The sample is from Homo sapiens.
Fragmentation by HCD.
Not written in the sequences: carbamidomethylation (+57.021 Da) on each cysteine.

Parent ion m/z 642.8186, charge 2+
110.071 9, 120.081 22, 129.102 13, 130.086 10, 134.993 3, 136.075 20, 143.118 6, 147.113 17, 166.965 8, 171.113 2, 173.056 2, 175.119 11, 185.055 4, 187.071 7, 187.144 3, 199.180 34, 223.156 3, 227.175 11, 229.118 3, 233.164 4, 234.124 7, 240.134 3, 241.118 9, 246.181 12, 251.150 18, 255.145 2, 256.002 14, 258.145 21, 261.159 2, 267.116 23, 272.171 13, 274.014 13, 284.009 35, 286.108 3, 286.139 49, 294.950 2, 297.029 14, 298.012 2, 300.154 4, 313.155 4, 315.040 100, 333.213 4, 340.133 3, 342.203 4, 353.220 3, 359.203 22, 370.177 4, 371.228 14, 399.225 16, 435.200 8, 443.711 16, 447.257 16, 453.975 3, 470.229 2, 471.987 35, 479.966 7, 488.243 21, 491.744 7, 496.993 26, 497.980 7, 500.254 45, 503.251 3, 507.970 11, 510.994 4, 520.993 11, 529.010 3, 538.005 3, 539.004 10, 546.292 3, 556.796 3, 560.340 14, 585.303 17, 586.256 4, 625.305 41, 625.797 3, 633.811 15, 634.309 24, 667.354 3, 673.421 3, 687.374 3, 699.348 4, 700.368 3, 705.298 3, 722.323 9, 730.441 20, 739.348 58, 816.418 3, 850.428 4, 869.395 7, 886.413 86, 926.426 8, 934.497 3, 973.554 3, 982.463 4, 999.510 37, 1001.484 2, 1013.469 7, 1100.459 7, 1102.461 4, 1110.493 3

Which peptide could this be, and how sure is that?
N(deam)GILFNHESPR 0.99

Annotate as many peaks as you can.
110.071: immonium H, 120.081: immonium F, 143.118: int(GI-CO), 171.113: int(GI), 173.056: b2+, 175.119: y1+, 199.180: int(IL-CO), 227.175: int(IL), 233.164: int(LF-CO), 255.145: y2-NH3+, 258.145: a3+, 261.159: int(LF), 272.171: y2+, 286.139: b3+, 313.155: y5++, 359.203: y3+, 370.177: y6++, 371.228: a4+, 399.225: b4+, 435.200: y7-NH3++, 443.711: y7++, 470.229: y4-H2O+, 488.243: y4+, 491.744: y8-NH3++, 500.254: y8++, 546.292: b5+, 556.796: y9++, 585.303: y10++, 625.305: y5+, 633.811: precursor-H2O++, 634.309: precursor-NH3++, 722.323: y6-NH3+, 739.348: y6+, 869.395: y7-NH3+, 886.413: y7+, 926.426: b8+, 982.463: y8-NH3+, 999.510: y8+, 1013.469: b9+